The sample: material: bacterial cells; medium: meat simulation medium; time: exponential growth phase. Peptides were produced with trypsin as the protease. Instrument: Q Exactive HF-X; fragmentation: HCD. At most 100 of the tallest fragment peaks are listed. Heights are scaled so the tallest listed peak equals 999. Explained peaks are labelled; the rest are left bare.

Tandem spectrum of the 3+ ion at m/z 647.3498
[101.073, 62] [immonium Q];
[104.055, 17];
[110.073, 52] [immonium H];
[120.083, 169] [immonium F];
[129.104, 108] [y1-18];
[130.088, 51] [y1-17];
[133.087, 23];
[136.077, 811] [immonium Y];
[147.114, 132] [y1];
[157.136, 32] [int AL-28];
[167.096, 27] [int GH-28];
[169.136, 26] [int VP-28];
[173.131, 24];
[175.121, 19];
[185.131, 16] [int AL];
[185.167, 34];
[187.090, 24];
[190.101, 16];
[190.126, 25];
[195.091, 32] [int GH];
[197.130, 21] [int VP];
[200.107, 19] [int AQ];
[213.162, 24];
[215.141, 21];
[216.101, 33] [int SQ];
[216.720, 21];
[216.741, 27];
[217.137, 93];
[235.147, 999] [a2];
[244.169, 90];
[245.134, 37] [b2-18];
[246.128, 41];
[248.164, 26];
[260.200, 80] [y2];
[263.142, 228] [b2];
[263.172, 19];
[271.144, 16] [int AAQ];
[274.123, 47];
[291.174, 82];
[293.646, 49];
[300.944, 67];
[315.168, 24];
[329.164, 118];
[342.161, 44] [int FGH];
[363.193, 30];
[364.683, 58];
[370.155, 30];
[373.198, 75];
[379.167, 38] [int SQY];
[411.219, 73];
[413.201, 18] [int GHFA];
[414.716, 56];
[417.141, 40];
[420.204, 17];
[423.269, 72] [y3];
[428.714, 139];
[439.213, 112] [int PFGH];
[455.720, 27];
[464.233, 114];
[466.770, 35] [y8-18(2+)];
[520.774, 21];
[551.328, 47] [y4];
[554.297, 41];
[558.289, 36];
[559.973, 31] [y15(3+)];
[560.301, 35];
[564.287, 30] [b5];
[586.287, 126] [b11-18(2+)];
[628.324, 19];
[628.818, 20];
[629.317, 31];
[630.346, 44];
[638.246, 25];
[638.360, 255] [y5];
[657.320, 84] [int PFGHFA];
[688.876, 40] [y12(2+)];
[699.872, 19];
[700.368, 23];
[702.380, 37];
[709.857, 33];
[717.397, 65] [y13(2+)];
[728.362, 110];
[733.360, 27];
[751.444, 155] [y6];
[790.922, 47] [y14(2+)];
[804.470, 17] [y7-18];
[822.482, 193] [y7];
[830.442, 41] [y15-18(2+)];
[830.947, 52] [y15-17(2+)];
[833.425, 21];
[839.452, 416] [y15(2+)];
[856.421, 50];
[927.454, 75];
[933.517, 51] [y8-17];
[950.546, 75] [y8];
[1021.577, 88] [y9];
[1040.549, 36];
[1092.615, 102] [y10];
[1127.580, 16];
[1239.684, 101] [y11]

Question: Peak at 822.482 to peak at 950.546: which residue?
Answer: For a gap of 128.064, the match is glutamine (Q), with residue mass 128.059.

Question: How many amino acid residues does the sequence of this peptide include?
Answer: Length: 17 residues.

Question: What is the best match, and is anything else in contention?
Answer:
1. YVPFGHFAAQALSQYLK - 0.99